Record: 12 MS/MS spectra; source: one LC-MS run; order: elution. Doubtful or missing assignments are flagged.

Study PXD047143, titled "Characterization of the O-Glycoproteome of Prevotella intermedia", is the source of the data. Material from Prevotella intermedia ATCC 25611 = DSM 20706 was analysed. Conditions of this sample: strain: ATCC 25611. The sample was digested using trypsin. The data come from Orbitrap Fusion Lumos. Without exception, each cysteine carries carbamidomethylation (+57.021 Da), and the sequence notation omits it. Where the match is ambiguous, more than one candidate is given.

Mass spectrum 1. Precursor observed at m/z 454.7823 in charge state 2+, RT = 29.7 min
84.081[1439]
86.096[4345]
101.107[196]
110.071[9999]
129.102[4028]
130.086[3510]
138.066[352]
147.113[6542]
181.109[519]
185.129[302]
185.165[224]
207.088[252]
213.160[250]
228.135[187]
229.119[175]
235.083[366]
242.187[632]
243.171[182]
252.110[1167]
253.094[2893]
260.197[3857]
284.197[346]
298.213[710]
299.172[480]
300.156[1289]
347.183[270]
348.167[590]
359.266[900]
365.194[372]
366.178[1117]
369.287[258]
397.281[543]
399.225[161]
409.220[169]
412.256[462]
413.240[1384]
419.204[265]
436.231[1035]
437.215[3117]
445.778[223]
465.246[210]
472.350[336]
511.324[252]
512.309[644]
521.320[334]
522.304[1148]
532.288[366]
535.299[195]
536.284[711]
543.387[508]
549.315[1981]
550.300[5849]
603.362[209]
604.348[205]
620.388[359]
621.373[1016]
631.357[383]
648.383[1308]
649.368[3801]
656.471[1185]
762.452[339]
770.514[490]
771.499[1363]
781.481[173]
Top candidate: HN[Deamidated]LALVLK
ID confidence: 99%
Other candidates: none
Chemical formula: C42H73N11O11 | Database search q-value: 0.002
Peak assignments:
m/z 84.08: imm. K-17
m/z 86.10: imm. L/I
m/z 101.11: imm. K
m/z 110.07: imm. H
m/z 129.10: y1-18
m/z 130.09: y1-17
m/z 147.11: y1
m/z 185.13: int LA
m/z 185.17: int LV-28
m/z 213.16: int LV
m/z 229.12: int N[Deamidated]L
m/z 235.08: b2-18
m/z 242.19: y2-18
m/z 243.17: y2-17
m/z 253.09: b2
m/z 260.20: y2
m/z 284.20: int ALV
m/z 298.21: int LAL
m/z 300.16: int N[Deamidated]LA
m/z 348.17: b3-18
m/z 359.27: y3
m/z 366.18: b3
m/z 397.28: int LALV
m/z 409.22: a4
m/z 413.24: int N[Deamidated]LAL
m/z 419.20: b4-18
m/z 437.22: b4
m/z 445.78: precursor-18(2+)
m/z 472.35: y4
m/z 522.30: a5
m/z 532.29: b5-18
m/z 543.39: y5
m/z 550.30: b5
m/z 621.37: a6
m/z 631.36: b6-18
m/z 649.37: b6
m/z 656.47: y6
m/z 762.45: b7
m/z 771.50: y7

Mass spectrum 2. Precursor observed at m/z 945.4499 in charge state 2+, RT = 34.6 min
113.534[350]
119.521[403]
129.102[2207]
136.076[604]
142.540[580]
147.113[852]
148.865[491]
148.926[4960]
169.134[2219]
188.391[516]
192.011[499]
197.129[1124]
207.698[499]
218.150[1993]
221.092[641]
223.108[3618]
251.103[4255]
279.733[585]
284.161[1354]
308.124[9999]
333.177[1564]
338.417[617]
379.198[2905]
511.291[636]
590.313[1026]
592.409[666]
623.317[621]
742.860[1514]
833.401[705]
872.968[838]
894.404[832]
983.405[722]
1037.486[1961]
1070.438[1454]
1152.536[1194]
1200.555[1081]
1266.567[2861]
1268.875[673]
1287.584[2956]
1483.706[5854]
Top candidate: SYGVPVSYGFGADEKN[Deamidated]AK
ID confidence: 99%
Other candidates: none
Chemical formula: C85H124N20O29 | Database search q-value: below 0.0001
Peak assignments:
m/z 129.10: y1-18
m/z 136.08: imm. Y
m/z 147.11: y1
m/z 169.13: int VP-28
m/z 197.13: int VP
m/z 218.15: y2
m/z 221.09: int YG
m/z 223.11: a2
m/z 251.10: b2
m/z 284.16: int PVS
m/z 308.12: b3
m/z 333.18: y3
m/z 590.31: y5
m/z 833.40: y8
m/z 1037.49: y10
m/z 1200.56: y11
m/z 1287.58: y12
m/z 1483.71: y14

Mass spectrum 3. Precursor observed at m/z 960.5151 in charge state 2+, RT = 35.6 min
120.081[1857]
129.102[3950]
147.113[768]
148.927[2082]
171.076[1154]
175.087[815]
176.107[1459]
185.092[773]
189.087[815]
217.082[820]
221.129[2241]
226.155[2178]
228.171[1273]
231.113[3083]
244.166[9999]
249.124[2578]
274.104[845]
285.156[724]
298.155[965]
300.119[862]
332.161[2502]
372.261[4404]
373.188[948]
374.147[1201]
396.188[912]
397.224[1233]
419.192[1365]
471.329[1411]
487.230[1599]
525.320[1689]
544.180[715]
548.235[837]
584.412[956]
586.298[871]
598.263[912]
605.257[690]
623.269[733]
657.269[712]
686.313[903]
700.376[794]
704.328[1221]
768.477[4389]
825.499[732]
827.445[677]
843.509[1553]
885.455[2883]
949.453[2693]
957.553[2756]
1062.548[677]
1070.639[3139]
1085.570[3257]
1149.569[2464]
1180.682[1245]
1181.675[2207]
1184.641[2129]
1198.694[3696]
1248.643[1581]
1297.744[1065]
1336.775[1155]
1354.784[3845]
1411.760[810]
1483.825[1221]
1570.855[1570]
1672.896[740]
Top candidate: FTTSEGVQLNGW[Oxidation]IVKPK
ID confidence: 75%
Other candidates: none of these, probability 25%
Peak assignments:
m/z 120.08: imm. F
m/z 129.10: y1-18
m/z 147.11: y1
m/z 171.08: int TS-18
m/z 189.09: int TS
m/z 217.08: int SE
m/z 221.13: a2
m/z 226.16: y2-18
m/z 228.17: int VK
m/z 231.11: b2-18
m/z 244.17: y2
m/z 249.12: b2
m/z 274.10: int SEG
m/z 285.16: int GVQ
m/z 332.16: b3-18
m/z 372.26: y3
m/z 373.19: int GW[Oxidation]I
m/z 374.15: int NGW[Oxidation]
m/z 419.19: b4-18
m/z 471.33: y4
m/z 487.23: int LNGW[Oxidation]
m/z 548.24: b5-18
m/z 584.41: y5
m/z 605.26: b6-18
m/z 623.27: b6
m/z 704.33: b7-18
m/z 827.45: y15-18(2+)
m/z 843.51: y7
m/z 957.55: y8
m/z 1070.64: y9
m/z 1181.68: y10-17
m/z 1198.69: y10
m/z 1354.78: y12
m/z 1483.83: y13
m/z 1570.86: y14

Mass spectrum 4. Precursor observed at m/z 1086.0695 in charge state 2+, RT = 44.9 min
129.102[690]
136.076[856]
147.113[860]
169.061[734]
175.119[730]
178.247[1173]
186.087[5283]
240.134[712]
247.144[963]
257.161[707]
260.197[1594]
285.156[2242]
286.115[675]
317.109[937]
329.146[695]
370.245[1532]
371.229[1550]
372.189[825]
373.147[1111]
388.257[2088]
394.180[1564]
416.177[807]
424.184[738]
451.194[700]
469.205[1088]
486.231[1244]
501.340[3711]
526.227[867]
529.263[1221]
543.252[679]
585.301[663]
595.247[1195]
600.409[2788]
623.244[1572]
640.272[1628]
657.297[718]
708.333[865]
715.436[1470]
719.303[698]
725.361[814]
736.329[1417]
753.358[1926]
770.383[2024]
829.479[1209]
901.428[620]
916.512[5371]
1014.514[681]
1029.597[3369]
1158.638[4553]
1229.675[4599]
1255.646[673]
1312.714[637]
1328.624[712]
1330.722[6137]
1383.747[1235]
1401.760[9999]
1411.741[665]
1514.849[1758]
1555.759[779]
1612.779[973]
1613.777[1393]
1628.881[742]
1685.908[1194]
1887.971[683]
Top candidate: ANVSNGNIATAEISNDVLQLK
ID confidence: 99%
Other candidates: none
Chemical formula: C91H155N27O34 | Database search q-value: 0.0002
Peak assignments:
m/z 129.10: y1-18
m/z 147.11: y1
m/z 169.06: b2-17
m/z 186.09: b2
m/z 257.16: a3
m/z 260.20: y2
m/z 285.16: b3
m/z 286.12: int NGN
m/z 317.11: int SND
m/z 329.15: int NDV
m/z 370.25: y3-18
m/z 371.23: y3-17
m/z 372.19: b4
m/z 373.15: int SNGN
m/z 388.26: y3
m/z 416.18: int SNDV
m/z 469.21: b5-17
m/z 486.23: b5
m/z 501.34: y4
m/z 526.23: b6-17
m/z 543.25: b6
m/z 600.41: y5
m/z 640.27: b7-17
m/z 657.30: b7
m/z 715.44: y6
m/z 753.36: b8-17
m/z 770.38: b8
m/z 829.48: y7
m/z 916.51: y8
m/z 1029.60: y9
m/z 1158.64: y10
m/z 1229.68: y11
m/z 1312.71: y12-18
m/z 1330.72: y12
m/z 1383.75: y13-18
m/z 1401.76: y13
m/z 1514.85: y14
m/z 1628.88: y15
m/z 1685.91: y16

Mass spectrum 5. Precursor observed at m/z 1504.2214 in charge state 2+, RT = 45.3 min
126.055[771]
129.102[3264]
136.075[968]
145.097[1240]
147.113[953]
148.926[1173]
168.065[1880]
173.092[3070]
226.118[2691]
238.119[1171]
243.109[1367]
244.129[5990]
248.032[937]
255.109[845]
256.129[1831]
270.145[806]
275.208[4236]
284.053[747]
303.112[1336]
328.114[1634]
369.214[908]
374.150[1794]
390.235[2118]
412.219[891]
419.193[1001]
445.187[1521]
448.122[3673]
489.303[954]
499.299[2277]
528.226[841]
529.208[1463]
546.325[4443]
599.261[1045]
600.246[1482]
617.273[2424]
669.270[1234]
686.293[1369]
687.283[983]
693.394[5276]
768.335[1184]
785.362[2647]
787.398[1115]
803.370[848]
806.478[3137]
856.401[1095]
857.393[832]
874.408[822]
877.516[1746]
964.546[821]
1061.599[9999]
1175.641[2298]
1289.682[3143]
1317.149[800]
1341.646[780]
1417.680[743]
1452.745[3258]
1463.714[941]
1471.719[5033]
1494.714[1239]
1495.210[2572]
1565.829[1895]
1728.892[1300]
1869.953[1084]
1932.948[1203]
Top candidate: TAAMGNASVAAEGM[Oxidation]YLYNNPSALFGVDKK selected as M+1
ID confidence: 99%
Other candidates: none
Chemical formula: C131H204N34O43S2 | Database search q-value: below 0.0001
Peak assignments:
m/z 129.10: y1-18
m/z 136.08: imm. Y
m/z 145.10: a2
m/z 147.11: y1
m/z 173.09: b2
m/z 226.12: b3-18
m/z 238.12: int PSA-18
m/z 243.11: int GNA
m/z 244.13: b3
m/z 256.13: int PSA
m/z 275.21: y2
m/z 303.11: int MGN
m/z 369.21: int PSAL
m/z 374.15: int AMGN
m/z 390.24: y3
m/z 419.19: int FGVD
m/z 489.30: y4
m/z 528.23: b6-18
m/z 529.21: b6-17
m/z 546.33: y5
m/z 599.26: b7-18
m/z 600.25: b7-17
m/z 617.27: b7
m/z 686.29: b8-18
m/z 687.28: b8-17
m/z 693.39: y6
m/z 785.36: b9-18
m/z 803.37: b9
m/z 806.48: y7
m/z 856.40: b10-18
m/z 874.41: b10
m/z 877.52: y8
m/z 964.55: y9
m/z 1061.60: y10
m/z 1175.64: y11
m/z 1289.68: y12
m/z 1417.68: y27(2+)
m/z 1452.75: y13
m/z 1471.72: precursor-64(2+)
m/z 1494.71: precursor-18(2+)
m/z 1495.21: precursor-17(2+)
m/z 1565.83: y14
m/z 1728.89: y15
m/z 1932.95: y17

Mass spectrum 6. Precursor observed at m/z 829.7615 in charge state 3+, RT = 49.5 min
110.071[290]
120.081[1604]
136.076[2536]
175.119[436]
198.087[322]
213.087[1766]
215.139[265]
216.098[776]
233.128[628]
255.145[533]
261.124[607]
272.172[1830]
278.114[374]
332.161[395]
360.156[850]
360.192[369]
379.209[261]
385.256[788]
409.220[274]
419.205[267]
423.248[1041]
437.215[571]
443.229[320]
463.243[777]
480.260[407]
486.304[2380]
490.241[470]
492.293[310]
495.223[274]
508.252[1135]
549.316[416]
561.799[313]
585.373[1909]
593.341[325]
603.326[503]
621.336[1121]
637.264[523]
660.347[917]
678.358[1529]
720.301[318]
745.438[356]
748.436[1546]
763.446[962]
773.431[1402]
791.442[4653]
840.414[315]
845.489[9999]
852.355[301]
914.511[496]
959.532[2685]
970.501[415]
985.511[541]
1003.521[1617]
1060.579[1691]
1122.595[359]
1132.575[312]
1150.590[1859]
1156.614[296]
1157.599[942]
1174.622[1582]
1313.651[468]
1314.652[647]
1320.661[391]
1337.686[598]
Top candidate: ELGHALGLPDFYNTNPYVTLPR
ID confidence: 99%
Other candidates: none
Chemical formula: C115H171N29O33 | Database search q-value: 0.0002
Peak assignments:
m/z 110.07: imm. H
m/z 120.08: imm. F
m/z 136.08: imm. Y
m/z 175.12: y1
m/z 198.09: int NT-18
m/z 213.09: int PD
m/z 215.14: a2
m/z 216.10: int NT
m/z 233.13: int PY-28
m/z 255.15: y2-17
m/z 261.12: int PY
m/z 272.17: y2
m/z 278.11: int YN
m/z 360.16: int PDF
m/z 360.19: int PYV
m/z 379.21: int LGHA
m/z 385.26: y3
m/z 409.22: a4
m/z 419.21: b4-18
m/z 423.25: y7(2+)
m/z 437.22: b4
m/z 480.26: a5
m/z 486.30: y4
m/z 490.24: b5-18
m/z 508.25: b5
m/z 585.37: y5
m/z 593.34: a6
m/z 603.33: b6-18
m/z 621.34: b6
m/z 637.26: int PDFYN
m/z 660.35: b7-18
m/z 678.36: b7
m/z 748.44: y6
m/z 763.45: a8
m/z 773.43: b8-18
m/z 791.44: b8
m/z 840.41: y14-17(2+)
m/z 845.49: y7
m/z 959.53: y8
m/z 985.51: b10-18
m/z 1003.52: b10
m/z 1060.58: y9
m/z 1122.60: a11
m/z 1132.58: b11-18
m/z 1150.59: b11
m/z 1156.61: y10-18
m/z 1157.60: y10-17
m/z 1174.62: y10
m/z 1313.65: b12
m/z 1314.65: b12 13C
m/z 1320.66: y11-17
m/z 1337.69: y11

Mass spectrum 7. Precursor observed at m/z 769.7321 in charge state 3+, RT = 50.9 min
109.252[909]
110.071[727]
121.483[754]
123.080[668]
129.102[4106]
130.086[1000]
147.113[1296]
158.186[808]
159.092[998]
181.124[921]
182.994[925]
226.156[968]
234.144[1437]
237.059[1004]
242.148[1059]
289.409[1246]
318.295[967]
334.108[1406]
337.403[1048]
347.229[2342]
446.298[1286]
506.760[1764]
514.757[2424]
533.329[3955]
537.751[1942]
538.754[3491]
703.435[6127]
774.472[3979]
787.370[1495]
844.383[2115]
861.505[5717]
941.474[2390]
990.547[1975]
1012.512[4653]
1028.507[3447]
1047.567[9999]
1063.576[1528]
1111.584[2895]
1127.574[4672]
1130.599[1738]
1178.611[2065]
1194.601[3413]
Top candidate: KPADM[Oxidation]EVGLAVMGESAGISVSIK selected as M+2
ID confidence: 90%
Other candidates: KPADMEVGLAVM[Oxidation]GESAGISVSIK selected as M+2, probability 5%
These differ only in where the modification sits.
Chemical formula: C98H169N25O34S2 | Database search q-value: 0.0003
Peak assignments (first sequence):
m/z 129.10: y1-18
m/z 130.09: y1-17
m/z 147.11: y1
m/z 226.16: b2
m/z 242.15: int GLA
m/z 334.11: int ADM[Oxidation]
m/z 347.23: y3
m/z 446.30: y4
m/z 514.76: b10(2+)
m/z 533.33: y5
m/z 703.44: y7
m/z 774.47: y8
m/z 787.37: b7
m/z 844.38: b8
m/z 861.51: y9
m/z 990.55: y10
m/z 1028.51: b10
m/z 1047.57: y11
m/z 1063.58: b11-64
m/z 1127.57: b11
m/z 1178.61: y12

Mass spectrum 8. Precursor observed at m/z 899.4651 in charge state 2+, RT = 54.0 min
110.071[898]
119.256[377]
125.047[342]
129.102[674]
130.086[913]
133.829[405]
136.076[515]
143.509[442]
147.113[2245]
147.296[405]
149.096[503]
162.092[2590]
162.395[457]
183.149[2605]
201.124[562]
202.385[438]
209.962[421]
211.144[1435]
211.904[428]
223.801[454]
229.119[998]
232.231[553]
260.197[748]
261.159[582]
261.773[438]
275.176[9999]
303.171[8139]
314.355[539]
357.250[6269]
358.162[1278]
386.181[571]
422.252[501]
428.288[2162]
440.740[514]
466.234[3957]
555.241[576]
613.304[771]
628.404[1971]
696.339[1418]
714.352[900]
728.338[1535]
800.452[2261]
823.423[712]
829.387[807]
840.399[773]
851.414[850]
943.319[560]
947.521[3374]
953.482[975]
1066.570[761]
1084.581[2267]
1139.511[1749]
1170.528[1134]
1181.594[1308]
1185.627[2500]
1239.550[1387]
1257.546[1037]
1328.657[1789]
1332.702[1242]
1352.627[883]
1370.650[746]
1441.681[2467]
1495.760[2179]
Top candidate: [Delta:H(2)C(2)]-LYYFTHFGDSLAPIK
ID confidence: 85%
Other candidates: none of these, probability 15%
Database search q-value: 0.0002
Peak assignments:
m/z 110.07: imm. H
m/z 129.10: y1-18
m/z 130.09: y1-17
m/z 136.08: imm. Y
m/z 147.11: y1
m/z 183.15: int PI-28
m/z 201.12: int SL
m/z 211.14: int PI
m/z 260.20: y2
m/z 275.18: a2
m/z 303.17: b2
m/z 357.25: y3
m/z 386.18: int FTH
m/z 428.29: y4
m/z 466.23: b3
m/z 613.30: b4
m/z 628.40: y6
m/z 696.34: b5-18
m/z 714.35: b5
m/z 800.45: y8
m/z 851.41: b6
m/z 947.52: y9
m/z 1066.57: y10-18
m/z 1084.58: y10
m/z 1170.53: b9
m/z 1185.63: y11
m/z 1239.55: b10-18
m/z 1332.70: y12
m/z 1352.63: b11-18
m/z 1370.65: b11
m/z 1441.68: b12
m/z 1495.76: y13

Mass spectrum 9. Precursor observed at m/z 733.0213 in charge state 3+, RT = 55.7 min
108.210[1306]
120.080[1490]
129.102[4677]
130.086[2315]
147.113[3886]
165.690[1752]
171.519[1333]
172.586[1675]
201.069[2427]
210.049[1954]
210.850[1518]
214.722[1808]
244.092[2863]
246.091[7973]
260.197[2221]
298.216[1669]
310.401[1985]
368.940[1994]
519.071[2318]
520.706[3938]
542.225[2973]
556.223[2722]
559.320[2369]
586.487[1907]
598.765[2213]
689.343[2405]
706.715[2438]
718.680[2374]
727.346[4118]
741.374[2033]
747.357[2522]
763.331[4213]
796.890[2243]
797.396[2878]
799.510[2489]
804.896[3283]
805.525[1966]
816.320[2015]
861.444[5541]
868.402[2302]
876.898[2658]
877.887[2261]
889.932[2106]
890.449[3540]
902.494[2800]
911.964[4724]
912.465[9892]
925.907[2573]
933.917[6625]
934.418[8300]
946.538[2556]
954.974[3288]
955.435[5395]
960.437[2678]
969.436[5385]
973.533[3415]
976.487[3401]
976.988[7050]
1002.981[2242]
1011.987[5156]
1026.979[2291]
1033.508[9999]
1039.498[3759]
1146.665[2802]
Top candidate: MNETLQEGVALATEINNALK with a calcium ion in place of two protons (+37.947 Da) (unlocalised)
ID confidence: 90%
Other candidates: none
Peak assignments:
m/z 129.10: y1-18
m/z 130.09: y1-17
m/z 147.11: y1
m/z 246.09: b2
m/z 260.20: y2
m/z 559.32: y5
m/z 689.34: y19(3+)
m/z 727.35: precursor-17(3+)
m/z 804.90: y15(2+)
m/z 861.44: y16(2+)
m/z 902.49: y8
m/z 911.96: y17(2+)
m/z 912.47: y17(2+) 13C
m/z 973.53: y9
m/z 976.49: y18(2+)
m/z 976.99: y18(2+) 13C
m/z 1033.51: y19(2+)

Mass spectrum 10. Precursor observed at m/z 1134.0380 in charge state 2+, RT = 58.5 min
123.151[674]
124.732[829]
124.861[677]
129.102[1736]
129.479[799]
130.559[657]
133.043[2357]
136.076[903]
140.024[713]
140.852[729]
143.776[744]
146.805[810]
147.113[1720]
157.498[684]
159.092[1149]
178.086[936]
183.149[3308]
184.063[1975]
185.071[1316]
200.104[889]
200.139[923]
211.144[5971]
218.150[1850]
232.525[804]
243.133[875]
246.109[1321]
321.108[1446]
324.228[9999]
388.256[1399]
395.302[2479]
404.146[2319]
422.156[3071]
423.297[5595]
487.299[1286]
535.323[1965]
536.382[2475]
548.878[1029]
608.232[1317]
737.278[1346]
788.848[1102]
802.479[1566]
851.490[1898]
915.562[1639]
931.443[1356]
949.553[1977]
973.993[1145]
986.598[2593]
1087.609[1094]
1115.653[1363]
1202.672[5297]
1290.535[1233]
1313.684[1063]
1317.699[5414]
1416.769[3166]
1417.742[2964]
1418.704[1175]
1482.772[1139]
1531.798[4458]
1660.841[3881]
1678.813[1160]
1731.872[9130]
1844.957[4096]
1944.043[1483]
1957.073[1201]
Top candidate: [Acetyl]-YDTWELTDDHGMLIFGIAK
ID confidence: 90%
Other candidates: none
Chemical formula: C104H151N23O32S | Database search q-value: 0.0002
Peak assignments:
m/z 129.10: y1-18
m/z 136.08: imm. Y
m/z 147.11: y1
m/z 159.09: imm. W
m/z 178.09: a1
m/z 200.14: y2-18
m/z 218.15: y2
m/z 321.11: b2
m/z 388.26: y4
m/z 404.15: b3-18
m/z 422.16: b3
m/z 535.32: y5
m/z 608.23: b4
m/z 737.28: b5
m/z 949.55: y9
m/z 973.99: y17(2+)

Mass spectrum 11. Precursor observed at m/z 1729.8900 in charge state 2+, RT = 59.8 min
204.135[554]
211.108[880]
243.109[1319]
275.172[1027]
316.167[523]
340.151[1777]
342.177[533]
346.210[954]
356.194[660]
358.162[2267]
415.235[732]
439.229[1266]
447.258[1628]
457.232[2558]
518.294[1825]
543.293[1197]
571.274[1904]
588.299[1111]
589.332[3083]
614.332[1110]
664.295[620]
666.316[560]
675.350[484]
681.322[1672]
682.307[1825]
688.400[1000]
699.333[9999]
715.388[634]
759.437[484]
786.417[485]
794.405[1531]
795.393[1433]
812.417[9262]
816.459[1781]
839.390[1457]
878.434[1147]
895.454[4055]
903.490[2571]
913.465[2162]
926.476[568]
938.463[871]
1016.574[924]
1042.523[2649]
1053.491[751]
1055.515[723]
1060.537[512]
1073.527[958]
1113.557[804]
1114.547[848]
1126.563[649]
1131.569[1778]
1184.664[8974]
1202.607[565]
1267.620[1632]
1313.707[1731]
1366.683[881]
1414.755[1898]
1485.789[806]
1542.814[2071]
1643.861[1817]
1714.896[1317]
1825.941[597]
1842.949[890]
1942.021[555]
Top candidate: [Acetyl]-VSEVNQITFAAPAFVQATGATEPALSGAVAATAAGK
ID confidence: 85%
Other candidates: none of these, probability 15%
Chemical formula: C153H244N40O51 | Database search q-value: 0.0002
Peak assignments:
m/z 204.14: y2
m/z 211.11: b2-18
m/z 243.11: int NQ
m/z 275.17: y3
m/z 316.17: int PAF
m/z 340.15: b3-18
m/z 342.18: int VNQ
m/z 346.21: y4
m/z 356.19: int NQI
m/z 358.16: b3
m/z 415.24: int PAFV
m/z 447.26: y5
m/z 457.23: b4
m/z 518.29: y6
m/z 543.29: int PAFVQ
m/z 571.27: b5
m/z 589.33: y7
m/z 614.33: int PAFVQA
m/z 681.32: b6-18
m/z 682.31: b6-17
m/z 688.40: y8
m/z 699.33: b6
m/z 759.44: y9
m/z 794.41: b7-18
m/z 795.39: b7-17
m/z 812.42: b7
m/z 816.46: y10
m/z 895.45: b8-18
m/z 903.49: y11
m/z 913.47: b8
m/z 1016.57: y12
m/z 1042.52: b9-18
m/z 1060.54: b9
m/z 1113.56: b10-18
m/z 1114.55: b10-17
m/z 1131.57: b10
m/z 1184.66: y14
m/z 1202.61: b11
m/z 1313.71: y15
m/z 1414.76: y16
m/z 1485.79: y17
m/z 1542.81: y18
m/z 1643.86: y19
m/z 1714.90: y20
m/z 1825.94: y21-17
m/z 1842.95: y21
m/z 1942.02: y22

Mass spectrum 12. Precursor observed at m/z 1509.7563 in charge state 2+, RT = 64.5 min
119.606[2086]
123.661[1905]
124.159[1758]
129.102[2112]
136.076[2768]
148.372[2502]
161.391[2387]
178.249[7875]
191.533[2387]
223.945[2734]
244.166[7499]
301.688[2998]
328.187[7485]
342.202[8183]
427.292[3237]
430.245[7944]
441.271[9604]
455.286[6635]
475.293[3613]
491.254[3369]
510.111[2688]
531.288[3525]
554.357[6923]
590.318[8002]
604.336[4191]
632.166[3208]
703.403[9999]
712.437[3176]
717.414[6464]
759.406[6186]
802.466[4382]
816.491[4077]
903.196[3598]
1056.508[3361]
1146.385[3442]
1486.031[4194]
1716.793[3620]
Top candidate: IIDLVYVVYAGYAQSM[Oxidation]GGNLDTDIWPK selected as M+1
ID confidence: 90%
Other candidates: none
Chemical formula: C139H209N31O42S | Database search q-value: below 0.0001
Peak assignments:
m/z 129.10: y1-18
m/z 136.08: imm. Y
m/z 244.17: y2
m/z 328.19: int DLV
m/z 342.20: b3
m/z 427.29: a4
m/z 430.25: y3
m/z 441.27: int IDLV
m/z 455.29: b4
m/z 475.29: int LVYV
m/z 491.25: int DLVY
m/z 554.36: b5
m/z 717.41: b6
m/z 759.41: y6
m/z 816.49: b7